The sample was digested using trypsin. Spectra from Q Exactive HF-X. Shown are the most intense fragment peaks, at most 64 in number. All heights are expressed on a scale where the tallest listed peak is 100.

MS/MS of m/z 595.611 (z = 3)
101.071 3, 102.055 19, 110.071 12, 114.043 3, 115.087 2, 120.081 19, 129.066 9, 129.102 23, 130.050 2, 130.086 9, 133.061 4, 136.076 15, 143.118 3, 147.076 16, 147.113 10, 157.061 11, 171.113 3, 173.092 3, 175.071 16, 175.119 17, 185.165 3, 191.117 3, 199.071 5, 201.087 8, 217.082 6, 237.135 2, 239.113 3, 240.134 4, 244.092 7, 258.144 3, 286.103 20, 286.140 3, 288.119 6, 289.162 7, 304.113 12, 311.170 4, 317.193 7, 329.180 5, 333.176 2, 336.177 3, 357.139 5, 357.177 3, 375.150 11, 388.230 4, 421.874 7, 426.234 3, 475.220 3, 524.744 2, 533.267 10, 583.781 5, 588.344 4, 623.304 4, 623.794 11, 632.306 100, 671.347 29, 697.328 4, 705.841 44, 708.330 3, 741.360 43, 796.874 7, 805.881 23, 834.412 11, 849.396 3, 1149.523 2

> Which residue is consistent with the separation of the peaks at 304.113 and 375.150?
The interval measures 71.037 and matches alanine (A), residue mass 71.037.

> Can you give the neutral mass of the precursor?
Neutral mass: 1783.811 Da; formula: (m/z − 1.00728) × 3.

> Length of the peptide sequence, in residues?
Residues: 16.

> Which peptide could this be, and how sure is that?
SSEAFPTNFRDSEAAR (prob. 99%)

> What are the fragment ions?
632.306 -> y11++ | 705.841 -> y12++ | 741.360 -> y13++ | 805.881 -> y14++ | 286.103 -> b3-H2O+ | 120.081 -> F immonium | 102.055 -> E immonium | 175.119 -> y1+ | 175.071 -> b2+ | 147.076 -> a2+ | 304.113 -> b3+ | 157.061 -> b2-H2O+ | 623.794 -> y11-NH3++ | 375.150 -> b4+ | 533.267 -> y5+ | 201.087 -> int EA | 796.874 -> y14-H2O++ | 317.193 -> y3+ | 217.082 -> int SE | 288.119 -> int SEA | 357.139 -> b4-H2O+ | 583.781 -> y10++ | 199.071 -> int SE-H2O | 697.328 -> y12-NH3++ | 623.304 -> y11-H2O++ | 173.092 -> int EA-CO | 849.396 -> y15++ | 1149.523 -> y10-NH3+ | 524.744 -> y9-NH3++

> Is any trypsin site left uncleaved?
1, on the C-terminal side of R10.

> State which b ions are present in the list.
b2, b3 and b4.